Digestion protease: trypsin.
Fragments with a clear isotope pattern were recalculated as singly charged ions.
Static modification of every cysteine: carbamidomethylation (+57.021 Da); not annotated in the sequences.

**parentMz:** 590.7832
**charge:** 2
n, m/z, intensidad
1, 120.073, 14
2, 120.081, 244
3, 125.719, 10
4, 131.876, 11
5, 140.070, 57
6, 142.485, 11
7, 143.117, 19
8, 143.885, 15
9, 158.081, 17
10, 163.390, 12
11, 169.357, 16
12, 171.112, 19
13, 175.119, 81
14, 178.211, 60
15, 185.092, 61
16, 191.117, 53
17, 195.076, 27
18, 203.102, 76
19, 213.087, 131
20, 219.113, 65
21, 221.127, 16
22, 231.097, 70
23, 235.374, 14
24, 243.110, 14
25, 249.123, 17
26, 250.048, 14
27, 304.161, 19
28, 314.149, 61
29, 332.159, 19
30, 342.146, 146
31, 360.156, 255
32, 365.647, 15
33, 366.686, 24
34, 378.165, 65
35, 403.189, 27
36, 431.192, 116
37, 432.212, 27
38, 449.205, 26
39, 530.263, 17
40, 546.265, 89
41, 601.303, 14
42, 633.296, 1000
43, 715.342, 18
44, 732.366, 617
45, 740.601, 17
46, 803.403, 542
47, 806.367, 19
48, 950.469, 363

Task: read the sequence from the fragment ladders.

Since the precursor at m/z 590.7832 has charge 2+, its neutral mass is 1179.552 Da.

y series, reading in from the C-terminus, initial value water plus a proton (19.018):
y1 175.119: +156.101 = R
y2 304.161: +129.042 = E
y3 432.212: +128.051 = Q
y4 546.265: +114.053 = N
y5 633.296: +87.031 = S
y6 732.366: +99.070 = V
y7 803.403: +71.037 = A
y8 950.469: +147.066 = F
Remainder from the last y ion to MH+: 230.09 = tentatively E + T, or M + V, order unknown

b ladder as read from the N-terminus, with a proton (1.007) as the base:
b2 231.097: +230.090 = tentatively E + T, or M + V, order unknown
b3 378.165: +147.068 = F
b4 449.205: +71.040 = A

These steps get as far as {230.090}FAVSNQER, leaving the gaps open.

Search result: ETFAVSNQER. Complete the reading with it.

ET weighs 230.090, for the gap of 230.090.
The peptide's calculated mass is 1179.552 Da.

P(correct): 0.99
Matched peaks: 120.081 Imm-F, 143.117 internal-AV-CO, 171.112 internal-AV, 175.119 y1, 191.117 internal-FA-CO, 203.102 a2, 213.087 b2-H2O, 219.113 internal-FA, 221.127 internal-TF-CO, 231.097 b2, 243.110 internal-NQ, 249.123 internal-TF, 304.161 y2, 360.156 b3-H2O, 366.686 y6²⁺, 378.165 b3, 431.192 b4-H2O, 432.212 y3, 449.205 b4, 530.263 b5-H2O, 546.265 y4, 633.296 y5, 715.342 y6-NH3, 732.366 y6, 803.403 y7, 950.469 y8